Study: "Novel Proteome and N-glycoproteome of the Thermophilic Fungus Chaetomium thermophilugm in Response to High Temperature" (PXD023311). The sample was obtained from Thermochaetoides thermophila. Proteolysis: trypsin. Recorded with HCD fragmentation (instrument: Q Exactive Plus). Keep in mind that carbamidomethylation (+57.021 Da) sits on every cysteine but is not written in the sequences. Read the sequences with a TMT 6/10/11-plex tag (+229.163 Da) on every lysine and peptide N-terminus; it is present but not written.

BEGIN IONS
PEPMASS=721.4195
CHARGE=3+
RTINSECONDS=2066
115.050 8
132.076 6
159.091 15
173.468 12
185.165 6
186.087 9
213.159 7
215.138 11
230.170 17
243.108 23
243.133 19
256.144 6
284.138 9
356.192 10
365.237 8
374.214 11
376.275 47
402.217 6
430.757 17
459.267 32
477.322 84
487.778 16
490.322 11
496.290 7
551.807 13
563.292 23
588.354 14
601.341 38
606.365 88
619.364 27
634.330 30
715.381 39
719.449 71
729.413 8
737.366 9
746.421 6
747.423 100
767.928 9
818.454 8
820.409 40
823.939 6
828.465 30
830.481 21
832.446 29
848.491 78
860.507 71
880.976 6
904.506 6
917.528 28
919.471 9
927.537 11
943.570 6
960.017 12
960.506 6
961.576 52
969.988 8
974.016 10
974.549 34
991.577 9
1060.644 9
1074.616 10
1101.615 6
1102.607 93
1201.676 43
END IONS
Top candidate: FLEQLGGQVIELETK (99%)
Chemical formula: C93[13C]8H166N20[15N]2O29; Theoretical neutral mass: 2161.2400 Da; Explained intensity: 67%; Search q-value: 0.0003; From protein: 2,5-diamino-6-ribosylamino-4(3H)-pyrimidinone 5'-phosphate reductase (CTHT_0033310, G0S5K8); Location: 192-206; Protein's organism: Chaetomium thermophilum; Neutral mass: 2161.237 Da; Residues the ladder does not order: F1-L2
Fragment matches: b4 (747.42), b8 (1102.61), y3 (606.37), y2 (477.32), y5 (848.49), y4 (719.45), b5 (860.51), y6 (961.58), y1 (376.28), b9 (1201.68), b7 (974.55), b6 (917.53), b3 (619.36), internal GGQ (243.11), y5-H2O (830.48), internal LE (243.13), whole tag (230.17), y3-H2O (588.35), internal LE-CO (215.14), b2 (490.32), a8 (1074.62), internal QLGG (356.19), internal GQ (186.09), y7 (1060.64), internal GG (115.05), b4-H2O (729.41), internal VI (213.16), internal VI-CO (185.17), y6-H2O (943.57)